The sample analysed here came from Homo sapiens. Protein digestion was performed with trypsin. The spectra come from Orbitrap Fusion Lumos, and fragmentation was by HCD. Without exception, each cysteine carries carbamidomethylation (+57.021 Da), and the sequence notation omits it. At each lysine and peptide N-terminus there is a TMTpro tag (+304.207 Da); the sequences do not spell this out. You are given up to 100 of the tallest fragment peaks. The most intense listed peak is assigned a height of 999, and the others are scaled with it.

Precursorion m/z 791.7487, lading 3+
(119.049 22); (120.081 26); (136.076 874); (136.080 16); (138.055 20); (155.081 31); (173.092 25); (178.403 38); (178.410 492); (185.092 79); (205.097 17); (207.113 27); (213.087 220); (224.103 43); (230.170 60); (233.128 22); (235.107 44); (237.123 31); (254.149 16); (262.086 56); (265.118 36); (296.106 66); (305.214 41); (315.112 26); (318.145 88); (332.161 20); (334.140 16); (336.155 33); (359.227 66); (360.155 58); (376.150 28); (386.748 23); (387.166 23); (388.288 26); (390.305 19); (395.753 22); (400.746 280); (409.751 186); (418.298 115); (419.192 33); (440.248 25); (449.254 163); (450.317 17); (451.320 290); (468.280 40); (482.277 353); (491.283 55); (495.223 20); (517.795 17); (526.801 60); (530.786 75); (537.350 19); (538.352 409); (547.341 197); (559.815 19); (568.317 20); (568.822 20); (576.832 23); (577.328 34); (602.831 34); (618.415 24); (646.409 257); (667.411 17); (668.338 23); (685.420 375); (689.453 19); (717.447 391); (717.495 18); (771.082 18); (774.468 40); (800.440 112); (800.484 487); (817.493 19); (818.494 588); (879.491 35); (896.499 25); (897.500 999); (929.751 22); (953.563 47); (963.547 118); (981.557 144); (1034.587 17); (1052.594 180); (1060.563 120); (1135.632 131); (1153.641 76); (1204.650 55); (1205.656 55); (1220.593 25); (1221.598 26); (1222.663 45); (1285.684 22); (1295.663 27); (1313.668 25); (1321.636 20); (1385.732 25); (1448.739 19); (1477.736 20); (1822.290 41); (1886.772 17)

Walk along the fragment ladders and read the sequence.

From precursor m/z 791.7487 and charge 3+, the neutral mass comes to 2372.224 Da.

y series, C-terminal residue first, counted from water plus a proton (19.018):
y1 451.320: +432.302 = K(+304.21)
y2 538.352: +87.032 = S
y3 685.420: +147.068 = F
y4 800.440: +115.020 = D
y5 897.500: +97.060 = P
y6 1060.563: +163.063 = Y
y7 1220.593: +160.030 = C(+57.02)
y8 1321.636: +101.043 = T
Delta mass, final y ion to intact peptide (MH+): 1051.60 = unidentified residues

b series | from N-terminus | start H+ (1.007):
b1 418.298: +417.291 = L/I with the terminal +304.21
b2 547.341: +129.043 = E
b3 646.409: +99.068 = V
b4 717.447: +71.038 = A
b5 818.494: +101.047 = T
b6 981.557: +163.063 = Y
b7 1052.594: +71.037 = A
b8 1153.641: +101.047 = T
b9 1313.668: +160.027 = C(+57.02)

The assignment is IEVATYATCYPDFSK, and calculation gives its mass as 2372.222 Da. The masses do not tell L from I, so that choice is not read from the ladders.

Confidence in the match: 0.99
What each peak is: 120.081 (immonium F); 136.076 (immonium Y); 155.081 (AT-H2O internal); 173.092 (AT internal); 185.092 (PD-CO internal); 207.113 (YA-CO internal); 213.087 (PD internal); 235.107 (YA internal); 237.123 (TY-CO internal); 262.086 (TC internal); 265.118 (TY internal); 305.214 (intact tag); 318.145 (ATY-H2O internal); 336.155 (ATY internal); 360.155 (PDF internal); 376.150 (YPD internal); 390.305 (a1+); 418.298 (b1+); 440.248 (y5-H2O++); 449.254 (y5++); 451.320 (y1+); 530.786 (y6++); 538.352 (y2+); 547.341 (b2+); 618.415 (a3+); 646.409 (b3+); 667.411 (y3-H2O+); 685.420 (y3+); 689.453 (a4+); 717.447 (b4+); 800.440 (y4+); 800.484 (b5-H2O+); 818.494 (b5+); 879.491 (y5-H2O+); 897.500 (y5+); 953.563 (a6+); 963.547 (b6-H2O+); 981.557 (b6+); 1034.587 (b7-H2O+); 1052.594 (b7+); 1060.563 (y6+); 1135.632 (b8-H2O+); 1153.641 (b8+); 1220.593 (y7+); 1221.598 (y7+ isotope); 1285.684 (a9+); 1295.663 (b9-H2O+); 1313.668 (b9+); 1321.636 (y8+)